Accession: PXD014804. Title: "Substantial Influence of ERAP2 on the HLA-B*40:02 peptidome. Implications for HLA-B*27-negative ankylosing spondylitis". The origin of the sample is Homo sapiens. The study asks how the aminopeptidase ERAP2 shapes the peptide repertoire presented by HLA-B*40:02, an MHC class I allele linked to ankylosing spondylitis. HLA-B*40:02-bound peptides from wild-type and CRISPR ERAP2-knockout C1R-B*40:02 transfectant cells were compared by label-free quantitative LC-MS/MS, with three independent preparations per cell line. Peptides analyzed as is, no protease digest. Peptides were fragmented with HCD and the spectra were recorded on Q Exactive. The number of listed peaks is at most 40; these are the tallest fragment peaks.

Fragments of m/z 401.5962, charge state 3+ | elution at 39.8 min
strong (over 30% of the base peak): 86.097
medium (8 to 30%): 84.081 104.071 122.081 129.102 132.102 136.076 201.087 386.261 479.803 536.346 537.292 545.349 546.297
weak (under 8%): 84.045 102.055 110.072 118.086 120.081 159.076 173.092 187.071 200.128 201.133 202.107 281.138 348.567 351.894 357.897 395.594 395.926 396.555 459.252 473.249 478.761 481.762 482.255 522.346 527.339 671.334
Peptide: REFLRKKLI
Probability correct: 0.90
Calculated mass: 1201.7659 Da | Precursor error: +0.7 ppm | Explained intensity: 51% | Cleavages seen: 3 of 8 | Protein match: Staphylococcal nuclease domain-containing protein 1 (SND1, Q7KZF4) | Species: Homo sapiens | Neutral mass: 1201.767 Da
Explained peaks: 132.102 y1 | 546.297 b4 | 479.803 b7^2 | 536.346 b8^2 | 527.339 b8-18^2 | 395.594 precursor-18^3 | 395.926 precursor-17^3 | 84.045 Imm-E-18 | 84.081 Imm-K-17 | 86.097 Imm-L/I | 102.055 Imm-E | 120.081 Imm-F